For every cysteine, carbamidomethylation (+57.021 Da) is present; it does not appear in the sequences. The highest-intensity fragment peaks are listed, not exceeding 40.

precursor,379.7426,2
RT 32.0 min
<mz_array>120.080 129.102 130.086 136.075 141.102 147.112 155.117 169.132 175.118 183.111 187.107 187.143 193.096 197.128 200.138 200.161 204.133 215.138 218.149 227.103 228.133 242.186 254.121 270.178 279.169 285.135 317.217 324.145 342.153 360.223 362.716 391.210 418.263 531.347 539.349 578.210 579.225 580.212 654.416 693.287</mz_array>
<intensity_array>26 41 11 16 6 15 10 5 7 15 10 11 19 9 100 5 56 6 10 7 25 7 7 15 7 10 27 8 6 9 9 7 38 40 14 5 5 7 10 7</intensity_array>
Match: NLLTIGK
Chance of being right: 0.75
Also possible: NLITLGK, probability 0.10; NLLTLGK, probability 0.10
I/L variants: identical fragment masses.
Assigned peaks for the leading candidate: y1-18 (129.102), y1-17 (130.086), y1 (147.112), y2-17 (187.107), LT-28 internal (187.143), LT-18 internal (197.128), a2 (200.138), y2 (204.133), LT internal (215.138), b2 (228.133), y3 (317.217), y4 (418.263), y5 (531.347)

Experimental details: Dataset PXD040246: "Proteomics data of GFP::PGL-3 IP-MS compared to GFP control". Taxon: Caenorhabditis elegans. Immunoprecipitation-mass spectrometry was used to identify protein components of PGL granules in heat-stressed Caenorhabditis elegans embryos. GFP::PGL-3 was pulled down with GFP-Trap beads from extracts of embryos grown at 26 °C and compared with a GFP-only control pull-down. The sample: material: embryos; treatment: heat stress (26 °C); extract: GFP-Trap immunoprecipitation. Digested with trypsin. Mass spectrometer: Orbitrap Exploris 480. Fragmentation method: HCD.